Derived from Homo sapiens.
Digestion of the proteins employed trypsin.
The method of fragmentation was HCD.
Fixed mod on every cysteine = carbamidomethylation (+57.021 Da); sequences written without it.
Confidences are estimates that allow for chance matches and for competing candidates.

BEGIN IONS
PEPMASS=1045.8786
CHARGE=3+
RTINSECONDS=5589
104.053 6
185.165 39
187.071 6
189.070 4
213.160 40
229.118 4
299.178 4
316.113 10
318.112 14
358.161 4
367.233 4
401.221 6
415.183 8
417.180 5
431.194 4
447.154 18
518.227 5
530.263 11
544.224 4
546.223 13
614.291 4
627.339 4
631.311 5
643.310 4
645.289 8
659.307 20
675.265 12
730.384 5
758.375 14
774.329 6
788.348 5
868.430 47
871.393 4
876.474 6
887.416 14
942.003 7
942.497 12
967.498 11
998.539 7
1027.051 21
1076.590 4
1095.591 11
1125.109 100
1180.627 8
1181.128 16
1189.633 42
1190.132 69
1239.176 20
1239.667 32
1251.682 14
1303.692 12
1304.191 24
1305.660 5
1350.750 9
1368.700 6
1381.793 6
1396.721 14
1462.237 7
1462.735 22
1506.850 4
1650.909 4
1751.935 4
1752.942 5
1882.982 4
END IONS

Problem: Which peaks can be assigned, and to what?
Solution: y7 = 868.430; y8 +V = 967.498; y9 +K = 1095.591; y11 +GV = 1251.682; y12 +V = 1350.750; y14 +GV = 1506.850; y16 +GS = 1650.909; y17 +T = 1751.935; y17(2+) = 876.474; y18 +M = 1882.982; y18(2+) = 942.003; y19(2+) +L = 998.539; y20(2+) +G = 1027.051; y21(2+) +V = 1076.590; y22(2+) +P = 1125.109; y23(2+) +E = 1189.633; y24(2+) +V = 1239.176; y25(2+) +E = 1303.692; y27(2+) +GE = 1396.721; y28(2+) +M = 1462.237; b2 +VI = 213.160; b4 +MG = 401.221; b5 +E = 530.263; b6 +E = 659.307; b7 +V = 758.375; b8 +E = 887.416; y23-H2O(2+) = 1180.627; y23-NH3(2+) = 1181.128; a2 = 185.165; a6 = 631.311; a7 = 730.384; internal-GE = 187.071; internal-MG = 189.070; internal-EV = 229.118; internal-GEE = 316.113; internal-MGE = 318.112; internal-EEV = 358.161; internal-PVGL = 367.233; internal-GEEV = 415.183; internal-IMGE = 431.194; internal-MGEE = 447.154; imm M = 104.053; y18(2+)+i = 942.497; y23(2+)+i = 1190.132; y24(2+)+i = 1239.667; y25(2+)+i = 1304.191; y28(2+)+i = 1462.735; y17+i = 1752.942

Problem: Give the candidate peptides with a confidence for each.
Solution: VIMGEEVEPVGLMTGSGVVGVKVPQFSFSR, probability 99%

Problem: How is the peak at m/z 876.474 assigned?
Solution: mz=876.474; ion=y17(2+); description=the last 17 residues (TGSGVVGVKVPQFSFSR), charge 2+